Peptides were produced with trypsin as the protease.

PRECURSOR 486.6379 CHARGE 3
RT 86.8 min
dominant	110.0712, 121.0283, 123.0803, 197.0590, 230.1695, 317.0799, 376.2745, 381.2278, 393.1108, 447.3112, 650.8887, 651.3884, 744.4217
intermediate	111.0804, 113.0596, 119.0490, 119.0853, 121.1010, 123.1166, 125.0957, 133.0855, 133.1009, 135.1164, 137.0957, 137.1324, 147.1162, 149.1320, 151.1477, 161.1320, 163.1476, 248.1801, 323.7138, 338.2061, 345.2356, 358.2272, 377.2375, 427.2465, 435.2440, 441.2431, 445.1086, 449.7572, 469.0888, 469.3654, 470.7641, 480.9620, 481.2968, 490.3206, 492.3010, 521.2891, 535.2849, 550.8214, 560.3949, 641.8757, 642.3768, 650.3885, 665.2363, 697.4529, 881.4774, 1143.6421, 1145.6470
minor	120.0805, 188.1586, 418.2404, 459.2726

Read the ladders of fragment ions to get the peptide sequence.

The precursor at m/z 486.6379 with charge 3+ has a neutral mass of 1456.892 Da.

From a start of water plus a proton (19.018), the y ions read from the C-terminal end:
y1 376.2745: +357.2567 = K(+229.16)
y2 447.3112: +71.0367 = A
y3 560.3949: +113.0837 = L/I
y4 697.4529: +137.0580 = H
Delta mass, final y ion to intact peptide (MH+): 760.45 = residues not identified by this step

Reading from the N-terminal end, the b series starts at a proton (1.007):
b1 377.2375: +376.2302 = F with the terminal +229.16
b2 490.3206: +113.0831 = L/I

Given the precursor mass, the b ion at 490.3206 and the y ion at 697.4529 break bonds that are 271.13 apart: a gap that may be D + R (this step gives no order)

Sequence with mass gaps: [TMT6plex]-FL(271.13 Da)HLAK[TMT6plex]. I and L are not distinguished.

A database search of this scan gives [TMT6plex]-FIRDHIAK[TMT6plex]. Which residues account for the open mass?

RD weighs 271.128, for the gap of 271.13.
The peptide's calculated mass is 1456.892 Da.

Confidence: 0.99
Explained peaks:
376.2745: y1
447.3112: y2
560.3949: y3
697.4529: y4
377.2375: b1
490.3206: b2
323.7138: b3^2
381.2278: b4^2
449.7572: b5^2
744.4217: b4-NH3
881.4774: b5-NH3
441.2431: b5-NH3^2
480.9620: prec-NH3^3
110.0712: imm H
120.0805: imm F
230.1695: whole tag
481.2968: prec-NH3^3 iso1